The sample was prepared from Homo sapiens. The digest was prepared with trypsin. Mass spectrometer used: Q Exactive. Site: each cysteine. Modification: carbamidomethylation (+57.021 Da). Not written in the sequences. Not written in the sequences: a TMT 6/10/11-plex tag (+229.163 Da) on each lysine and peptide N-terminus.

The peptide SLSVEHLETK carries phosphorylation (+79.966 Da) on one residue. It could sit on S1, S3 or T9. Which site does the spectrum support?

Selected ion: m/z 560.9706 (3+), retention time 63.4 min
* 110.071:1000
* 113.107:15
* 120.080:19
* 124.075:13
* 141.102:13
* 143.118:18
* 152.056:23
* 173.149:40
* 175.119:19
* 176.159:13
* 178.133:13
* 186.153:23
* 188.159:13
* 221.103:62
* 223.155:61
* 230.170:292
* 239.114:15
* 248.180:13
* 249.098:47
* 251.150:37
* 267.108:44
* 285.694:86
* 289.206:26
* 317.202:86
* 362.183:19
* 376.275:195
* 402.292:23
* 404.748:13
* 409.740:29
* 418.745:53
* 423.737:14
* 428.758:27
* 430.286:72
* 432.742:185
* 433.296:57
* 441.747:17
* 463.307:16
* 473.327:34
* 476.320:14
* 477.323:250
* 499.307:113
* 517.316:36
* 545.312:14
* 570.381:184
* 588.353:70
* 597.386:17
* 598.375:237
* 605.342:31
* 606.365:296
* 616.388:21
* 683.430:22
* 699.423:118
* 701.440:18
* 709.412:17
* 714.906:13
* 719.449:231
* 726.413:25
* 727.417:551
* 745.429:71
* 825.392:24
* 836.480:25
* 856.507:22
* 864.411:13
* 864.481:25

The modified residue is S3: SLS[Phospho]VEHLETK. Checked against b1 at 317.202 and b2 at 430.286: S3 fits, no fit for S1. There is a fit between y2 at 477.323, y3 at 606.365 and y4 at 719.449 and S3, and none between y2 at 477.323, y3 at 606.365 and y4 at 719.449 and T9.

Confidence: near certain, 99%
Assigned peaks: 110.071 Imm-H, 223.155 internal HL-CO, 230.170 intact tag, 239.114 internal EH-CO, 249.098 internal EH-H2O, 251.150 internal HL, 267.108 internal EH, 289.206 a1, 317.202 b1, 376.275 y1, 402.292 a2, 428.758 y5^2, 430.286 b2, 432.742 b6-H3PO4^2, 477.323 y2, 499.307 b3-H3PO4, 588.353 y3-H2O, 598.375 b4-H3PO4, 606.365 y3, 701.440 y4-H2O, 719.449 y4, 727.417 b5-H3PO4, 825.392 b5, 856.507 y5, 864.481 b6-H3PO4